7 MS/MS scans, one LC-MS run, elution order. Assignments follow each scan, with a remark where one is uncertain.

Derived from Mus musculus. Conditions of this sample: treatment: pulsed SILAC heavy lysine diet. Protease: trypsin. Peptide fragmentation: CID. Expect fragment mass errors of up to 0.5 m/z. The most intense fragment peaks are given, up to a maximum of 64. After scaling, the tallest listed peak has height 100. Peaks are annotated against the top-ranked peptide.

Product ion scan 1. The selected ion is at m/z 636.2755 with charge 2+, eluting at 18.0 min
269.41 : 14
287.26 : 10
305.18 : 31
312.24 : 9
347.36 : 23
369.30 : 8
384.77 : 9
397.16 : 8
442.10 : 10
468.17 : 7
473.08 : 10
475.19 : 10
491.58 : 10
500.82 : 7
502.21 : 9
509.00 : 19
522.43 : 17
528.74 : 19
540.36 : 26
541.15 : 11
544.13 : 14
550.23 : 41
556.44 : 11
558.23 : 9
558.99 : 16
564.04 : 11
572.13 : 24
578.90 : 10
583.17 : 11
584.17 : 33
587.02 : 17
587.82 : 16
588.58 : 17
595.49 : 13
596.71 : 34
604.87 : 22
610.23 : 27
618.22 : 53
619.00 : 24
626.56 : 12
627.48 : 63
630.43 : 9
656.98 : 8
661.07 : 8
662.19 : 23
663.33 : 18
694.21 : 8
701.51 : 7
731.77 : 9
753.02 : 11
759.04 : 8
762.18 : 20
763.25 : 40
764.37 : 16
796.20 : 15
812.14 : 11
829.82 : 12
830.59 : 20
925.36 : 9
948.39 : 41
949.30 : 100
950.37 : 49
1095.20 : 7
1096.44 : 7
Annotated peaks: no assignments
Peptide candidates: no reliable match

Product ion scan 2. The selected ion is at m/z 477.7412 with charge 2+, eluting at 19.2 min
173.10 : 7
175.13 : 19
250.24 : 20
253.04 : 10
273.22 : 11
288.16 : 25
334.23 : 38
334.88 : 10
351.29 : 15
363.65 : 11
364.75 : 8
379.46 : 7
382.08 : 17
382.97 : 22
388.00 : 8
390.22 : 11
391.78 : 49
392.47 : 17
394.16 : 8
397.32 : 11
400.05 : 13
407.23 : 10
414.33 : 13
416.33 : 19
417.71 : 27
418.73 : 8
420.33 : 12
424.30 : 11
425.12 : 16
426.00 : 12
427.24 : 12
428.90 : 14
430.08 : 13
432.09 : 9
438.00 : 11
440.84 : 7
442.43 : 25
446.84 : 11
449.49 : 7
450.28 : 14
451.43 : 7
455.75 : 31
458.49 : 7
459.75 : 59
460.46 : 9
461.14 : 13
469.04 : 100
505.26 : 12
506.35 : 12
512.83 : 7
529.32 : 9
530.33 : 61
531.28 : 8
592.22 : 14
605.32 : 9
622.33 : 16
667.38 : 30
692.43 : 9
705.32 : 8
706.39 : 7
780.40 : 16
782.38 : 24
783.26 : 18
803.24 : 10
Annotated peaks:
* 173.10 = b2
* 175.13 = y1
* 288.16 = b3 or y2
* 334.23 = y5++ or b6++
* 391.78 = y6++
* 407.23 = b4-H2O
* 416.33 = y3
* 425.12 = b4
* 427.24 = y7++
* 469.04 = precursor-H2O++
* 530.33 = y4
* 531.28 = y4 isotope
* 667.38 = y5
* 780.40 = b7
* 782.38 = y6
Peptide candidates:
  TADHNQLR 99%
Formula: C38H63N15O14
Theoretical neutral mass: 953.4679 Da
Order taken from the database: Q6-L7

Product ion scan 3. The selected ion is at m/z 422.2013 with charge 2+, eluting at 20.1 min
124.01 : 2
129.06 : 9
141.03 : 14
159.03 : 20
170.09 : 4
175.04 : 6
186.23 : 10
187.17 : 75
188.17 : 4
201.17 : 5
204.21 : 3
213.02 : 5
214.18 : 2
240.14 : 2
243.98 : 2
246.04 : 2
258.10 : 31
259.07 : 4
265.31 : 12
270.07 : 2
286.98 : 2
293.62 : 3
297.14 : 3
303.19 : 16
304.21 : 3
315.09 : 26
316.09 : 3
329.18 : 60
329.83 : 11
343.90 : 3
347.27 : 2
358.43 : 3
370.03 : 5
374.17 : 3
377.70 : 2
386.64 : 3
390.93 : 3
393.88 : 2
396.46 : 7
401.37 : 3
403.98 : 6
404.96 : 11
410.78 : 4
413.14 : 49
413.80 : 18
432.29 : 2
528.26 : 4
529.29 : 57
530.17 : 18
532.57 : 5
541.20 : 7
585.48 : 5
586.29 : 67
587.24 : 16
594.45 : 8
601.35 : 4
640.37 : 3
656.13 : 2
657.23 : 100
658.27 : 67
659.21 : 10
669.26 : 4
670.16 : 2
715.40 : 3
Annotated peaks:
* 129.06 = b2
* 175.04 = y1
* 240.14 = b3-H2O
* 258.10 = b3
* 265.31 = y4++
* 297.14 = b4-H2O
* 303.19 = y2
* 315.09 = b4
* 413.14 = precursor-H2O++
* 432.29 = y3
* 529.29 = y4
* 530.17 = y4 isotope
* 541.20 = b6
* 586.29 = y5
* 587.24 = y5 isotope
* 669.26 = b7
* 715.40 = y6
Peptide candidates:
  GAEGPEQR 70%
  GEAGPEQR 25%
The peaks leave doubt about the order of one residue pair.

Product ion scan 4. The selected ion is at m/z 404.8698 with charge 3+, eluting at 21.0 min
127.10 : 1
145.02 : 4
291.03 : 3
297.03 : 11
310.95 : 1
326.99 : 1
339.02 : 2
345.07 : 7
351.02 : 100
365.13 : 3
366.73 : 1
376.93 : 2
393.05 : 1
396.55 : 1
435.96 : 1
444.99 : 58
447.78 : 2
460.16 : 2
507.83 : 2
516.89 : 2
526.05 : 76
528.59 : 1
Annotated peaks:
* 339.02 = a4
* 345.07 = y3
* 376.93 = b8++
Peptide candidates:
  AHTGGTLDDGIR 90%
Formula: C49H81N17O19
Theoretical neutral mass: 1211.5895 Da
Order taken from the database: A1-D8, G10-R12

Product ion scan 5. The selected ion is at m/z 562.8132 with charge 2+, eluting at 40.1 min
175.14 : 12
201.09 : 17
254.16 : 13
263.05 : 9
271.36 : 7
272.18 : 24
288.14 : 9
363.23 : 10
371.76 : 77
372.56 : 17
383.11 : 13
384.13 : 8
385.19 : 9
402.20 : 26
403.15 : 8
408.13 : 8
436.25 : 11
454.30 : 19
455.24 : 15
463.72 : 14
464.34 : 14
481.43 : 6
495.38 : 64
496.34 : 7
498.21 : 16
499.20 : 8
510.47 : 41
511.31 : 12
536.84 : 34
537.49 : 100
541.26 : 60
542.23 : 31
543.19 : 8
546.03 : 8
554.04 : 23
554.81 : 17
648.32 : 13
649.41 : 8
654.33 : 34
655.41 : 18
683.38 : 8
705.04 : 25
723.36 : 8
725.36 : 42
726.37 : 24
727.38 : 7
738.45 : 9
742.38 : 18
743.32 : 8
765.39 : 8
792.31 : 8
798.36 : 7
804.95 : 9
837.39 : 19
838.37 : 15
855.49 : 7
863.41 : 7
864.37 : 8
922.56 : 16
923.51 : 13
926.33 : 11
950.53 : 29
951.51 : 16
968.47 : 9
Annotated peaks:
* 175.14 = y1
* 254.16 = b3
* 288.14 = y2
* 371.76 = y6++
* 383.11 = b4
* 385.19 = y3-NH3
* 402.20 = y3
* 403.15 = y3 isotope
* 436.25 = y7++ or b5-H2O
* 454.30 = b5
* 541.26 = y4-NH3
* 554.04 = precursor-H2O++
* 654.33 = y5-NH3
* 655.41 = y5-NH3 isotope
* 723.36 = b7
* 742.38 = y6
* 743.32 = y6 isotope
* 837.39 = b8
* 950.53 = b9
* 951.51 = b9 isotope
Peptide candidates:
  [Gln->pyro-Glu]-QAAEAIRNLR 99%
Formula: C47H81N17O15
Theoretical neutral mass: 1123.6098 Da
Order taken from the database: Q1-A3, I6-R7

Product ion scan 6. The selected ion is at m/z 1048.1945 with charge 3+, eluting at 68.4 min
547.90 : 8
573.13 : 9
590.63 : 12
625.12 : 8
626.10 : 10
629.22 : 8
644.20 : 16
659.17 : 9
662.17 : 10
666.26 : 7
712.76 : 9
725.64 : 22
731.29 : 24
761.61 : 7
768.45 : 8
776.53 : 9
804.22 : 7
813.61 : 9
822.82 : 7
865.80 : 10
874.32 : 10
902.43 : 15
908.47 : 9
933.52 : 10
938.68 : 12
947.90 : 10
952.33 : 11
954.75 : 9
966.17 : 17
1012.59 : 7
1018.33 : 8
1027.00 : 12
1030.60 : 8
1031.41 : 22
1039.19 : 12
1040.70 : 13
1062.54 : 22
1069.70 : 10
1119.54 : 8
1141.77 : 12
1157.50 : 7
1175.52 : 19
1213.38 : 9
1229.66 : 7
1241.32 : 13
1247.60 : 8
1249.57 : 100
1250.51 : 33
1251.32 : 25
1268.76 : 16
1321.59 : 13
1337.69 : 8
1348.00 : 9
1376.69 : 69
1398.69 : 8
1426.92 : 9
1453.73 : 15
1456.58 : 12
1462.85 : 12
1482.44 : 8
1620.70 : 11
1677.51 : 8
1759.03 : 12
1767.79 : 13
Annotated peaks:
* 629.22 = b6-NH3
* 874.32 = b16++
* 908.47 = y8
* 938.68 = b17-H2O++
* 947.90 = b17++
* 1249.57 = y11
* 1250.51 = y11 isotope
* 1348.00 = b24++
* 1376.69 = b12
* 1398.69 = b25++
* 1453.73 = y13
Peptide candidates:
  DAQLSMPTKQLYPESGFPEDFSILTTVK 90%
Formula: C142H220N32O46S
Theoretical neutral mass: 3141.5580 Da
Order taken from the database: D1-Y12, P13-S15, P18-D20, F21-L24, T26-K28

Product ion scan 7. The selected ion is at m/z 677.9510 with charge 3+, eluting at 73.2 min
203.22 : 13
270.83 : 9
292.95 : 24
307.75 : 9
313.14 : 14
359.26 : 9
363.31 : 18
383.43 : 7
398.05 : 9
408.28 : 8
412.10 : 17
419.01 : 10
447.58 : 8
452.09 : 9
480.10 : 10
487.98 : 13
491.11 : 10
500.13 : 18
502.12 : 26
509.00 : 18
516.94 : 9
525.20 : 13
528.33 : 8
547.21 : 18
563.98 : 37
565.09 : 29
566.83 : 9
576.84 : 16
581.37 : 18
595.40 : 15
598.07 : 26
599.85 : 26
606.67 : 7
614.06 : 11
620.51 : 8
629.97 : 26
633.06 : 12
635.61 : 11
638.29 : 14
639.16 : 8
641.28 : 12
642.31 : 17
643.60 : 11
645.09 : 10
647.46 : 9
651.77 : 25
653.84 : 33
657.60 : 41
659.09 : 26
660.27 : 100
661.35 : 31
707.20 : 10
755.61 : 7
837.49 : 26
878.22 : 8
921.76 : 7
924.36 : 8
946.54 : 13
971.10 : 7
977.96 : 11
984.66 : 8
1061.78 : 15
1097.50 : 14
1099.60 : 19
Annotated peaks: no assignments
Peptide candidates: unassigned